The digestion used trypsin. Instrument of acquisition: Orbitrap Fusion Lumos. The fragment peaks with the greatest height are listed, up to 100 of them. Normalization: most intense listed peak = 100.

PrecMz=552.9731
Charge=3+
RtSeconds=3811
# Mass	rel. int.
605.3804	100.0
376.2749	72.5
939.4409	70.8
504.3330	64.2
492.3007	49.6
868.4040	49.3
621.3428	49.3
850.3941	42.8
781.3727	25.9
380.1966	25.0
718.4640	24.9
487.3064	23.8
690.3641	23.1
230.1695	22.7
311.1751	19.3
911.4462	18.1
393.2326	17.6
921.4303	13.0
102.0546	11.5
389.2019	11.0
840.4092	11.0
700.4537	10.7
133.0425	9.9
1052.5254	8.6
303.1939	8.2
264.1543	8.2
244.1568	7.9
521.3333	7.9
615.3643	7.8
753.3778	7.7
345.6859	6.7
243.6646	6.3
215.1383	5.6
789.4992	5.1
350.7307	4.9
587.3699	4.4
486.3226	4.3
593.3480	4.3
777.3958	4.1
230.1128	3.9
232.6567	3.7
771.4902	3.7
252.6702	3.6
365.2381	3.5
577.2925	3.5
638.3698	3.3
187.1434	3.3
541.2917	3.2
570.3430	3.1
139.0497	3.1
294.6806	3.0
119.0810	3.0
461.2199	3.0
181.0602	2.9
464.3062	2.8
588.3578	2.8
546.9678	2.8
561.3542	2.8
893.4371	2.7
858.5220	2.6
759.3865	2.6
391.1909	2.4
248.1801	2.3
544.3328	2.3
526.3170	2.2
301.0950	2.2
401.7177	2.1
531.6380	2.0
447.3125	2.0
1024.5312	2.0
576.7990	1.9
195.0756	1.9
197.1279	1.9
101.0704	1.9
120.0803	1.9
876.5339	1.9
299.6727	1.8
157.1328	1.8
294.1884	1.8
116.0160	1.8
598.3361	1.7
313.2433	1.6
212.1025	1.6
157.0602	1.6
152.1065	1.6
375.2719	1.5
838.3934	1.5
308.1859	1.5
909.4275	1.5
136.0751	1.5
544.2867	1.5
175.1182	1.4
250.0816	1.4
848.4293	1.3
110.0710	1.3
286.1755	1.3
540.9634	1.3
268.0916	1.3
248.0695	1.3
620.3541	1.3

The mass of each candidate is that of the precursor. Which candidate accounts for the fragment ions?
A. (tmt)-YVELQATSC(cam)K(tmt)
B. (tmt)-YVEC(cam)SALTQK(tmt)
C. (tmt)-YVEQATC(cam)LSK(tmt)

Answer: B ((tmt)-YVEC(cam)SALTQK(tmt)).

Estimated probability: 0.99
Assignments: 376.2749 y1, 504.3330 y2, 252.6702 y2++, 605.3804 y3, 303.1939 y3++, 718.4640 y4, 789.4992 y5, 876.5339 y6, 393.2326 b1, 492.3007 b2, 621.3428 b3, 781.3727 b4, 868.4040 b5, 939.4409 b6, 1052.5254 b7, 486.3226 y2-H2O, 487.3064 y2-NH3, 244.1568 y2-NH3++, 587.3699 y3-H2O, 588.3578 y3-NH3, 294.1884 y3-H2O++, 294.6806 y3-NH3++, 700.4537 y4-H2O, 350.7307 y4-H2O++, 771.4902 y5-H2O, 858.5220 y6-H2O, 850.3941 b5-H2O, 921.4303 b6-H2O, 365.2381 a1, 464.3062 a2, 593.3480 a3, 753.3778 a4, 840.4092 a5, 911.4462 a6, 1024.5312 a7, 546.9678 precursor-H2O+++, 187.1434 internal LT-CO, 197.1279 internal LT-H2O, 212.1025 internal TQ-H2O, 215.1383 internal LT, 230.1128 internal TQ, 248.0695 internal C(cam)S, 286.1755 internal ALT, 101.0704 Q immonium, 102.0546 E immonium, 133.0425 C(cam) immonium, 136.0751 Y immonium, 230.1695 tag ion